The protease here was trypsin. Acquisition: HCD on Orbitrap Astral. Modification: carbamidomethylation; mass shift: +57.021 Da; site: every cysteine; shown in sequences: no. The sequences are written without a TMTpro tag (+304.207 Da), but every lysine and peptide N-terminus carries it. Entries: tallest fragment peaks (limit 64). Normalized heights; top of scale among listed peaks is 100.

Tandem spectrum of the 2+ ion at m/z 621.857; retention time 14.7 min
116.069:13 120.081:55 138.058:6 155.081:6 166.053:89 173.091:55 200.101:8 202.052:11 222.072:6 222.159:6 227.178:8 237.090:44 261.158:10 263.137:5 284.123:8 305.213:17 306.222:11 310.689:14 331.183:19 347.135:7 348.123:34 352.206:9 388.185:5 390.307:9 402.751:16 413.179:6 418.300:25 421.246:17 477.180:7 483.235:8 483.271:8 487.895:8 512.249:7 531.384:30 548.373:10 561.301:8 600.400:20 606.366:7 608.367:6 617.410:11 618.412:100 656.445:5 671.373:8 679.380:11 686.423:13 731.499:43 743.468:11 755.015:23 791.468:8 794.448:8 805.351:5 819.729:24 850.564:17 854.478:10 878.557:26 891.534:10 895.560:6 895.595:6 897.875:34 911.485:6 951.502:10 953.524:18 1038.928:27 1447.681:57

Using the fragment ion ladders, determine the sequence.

The neutral mass is 1241.699 Da for the 2+ precursor at m/z 621.857.

b ions read from the N-terminal end; the starting point is a proton (1.007):
b1 418.300: +417.293 = L/I with the terminal +304.21
b2 531.384: +113.084 = L/I
b3 618.412: +87.028 = S
b4 731.499: +113.087 = L/I
b5 878.557: +147.058 = F
The whole peptide (MH+ - H2O) lies 346.14 above the last b ion, matching a gap (residues unknown)

Together the steps give LLSLF[346.14 Da], with each open stretch written as its mass. Read L as L or I.

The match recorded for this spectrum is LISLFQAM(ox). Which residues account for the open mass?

346.14 = QAM(ox) (calculated 346.131)
The whole peptide comes to 1241.701 Da, against 1241.699 measured.

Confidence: 0.90
Competing matches: IISLFQAM(ox) (0.10)
Annotation (best match): b3 at 618.412 | y1 at 166.053 | imm. F at 120.081 | y2-CH4SO at 173.091 | y2 at 237.090 | b4 at 731.499 | y3-NH3 at 348.123 | b2 at 531.384 | b5 at 878.557 | b1 at 418.300 | b3-H2O at 600.400 | intact tag at 305.213 | internal LF at 261.158 | a1 at 390.307 | y5-CH4SO at 561.301 | internal QA at 200.101